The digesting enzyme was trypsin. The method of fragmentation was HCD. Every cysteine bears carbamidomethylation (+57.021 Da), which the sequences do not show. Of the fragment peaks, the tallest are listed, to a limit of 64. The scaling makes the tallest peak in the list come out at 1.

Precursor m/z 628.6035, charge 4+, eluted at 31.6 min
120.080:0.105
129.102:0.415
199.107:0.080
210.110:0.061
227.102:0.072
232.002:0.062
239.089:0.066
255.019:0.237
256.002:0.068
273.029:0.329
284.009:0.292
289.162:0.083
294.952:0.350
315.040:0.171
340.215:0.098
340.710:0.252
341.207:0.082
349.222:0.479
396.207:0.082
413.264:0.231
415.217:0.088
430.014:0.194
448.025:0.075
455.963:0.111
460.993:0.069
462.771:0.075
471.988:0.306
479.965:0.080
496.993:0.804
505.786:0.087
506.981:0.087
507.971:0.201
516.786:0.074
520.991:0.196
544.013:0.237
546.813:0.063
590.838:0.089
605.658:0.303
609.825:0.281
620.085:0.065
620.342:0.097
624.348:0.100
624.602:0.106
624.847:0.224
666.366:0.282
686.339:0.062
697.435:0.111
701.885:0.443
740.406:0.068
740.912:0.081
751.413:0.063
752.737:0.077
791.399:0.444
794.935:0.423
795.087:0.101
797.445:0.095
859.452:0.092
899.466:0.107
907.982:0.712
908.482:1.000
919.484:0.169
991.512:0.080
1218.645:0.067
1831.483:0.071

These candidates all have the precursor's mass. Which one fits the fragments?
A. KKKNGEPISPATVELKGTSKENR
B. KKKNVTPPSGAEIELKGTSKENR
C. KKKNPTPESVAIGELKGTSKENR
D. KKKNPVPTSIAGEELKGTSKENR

Best fit: C
Compare the matched b and y ions: 8 for A, 8 for B, 20 for C and 8 for D.

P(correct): 0.99
Fragment ions:
b2++: 129.102
internal-PT: 199.107
internal-PE: 227.102
y2: 289.162
b6-H2O++: 340.215
b6-NH3++: 340.710
b6++: 349.222
y7++: 396.207
b9++: 505.786
y9++: 516.786
b10-NH3++: 546.813
b11++: 590.838
y17+++: 605.658
y11++: 609.825
precursor-NH3++++: 624.348
precursor-NH3++++ isotope: 624.602
y12++: 666.366
b6: 697.435
y13++: 701.885
b14++: 740.406
b14++ isotope: 740.912
y14++: 751.413
y7: 791.399
y15++: 794.935
y16++: 859.452
y17-NH3++: 899.466
y17++: 907.982
y17++ isotope: 908.482
y8: 919.484
y11: 1218.645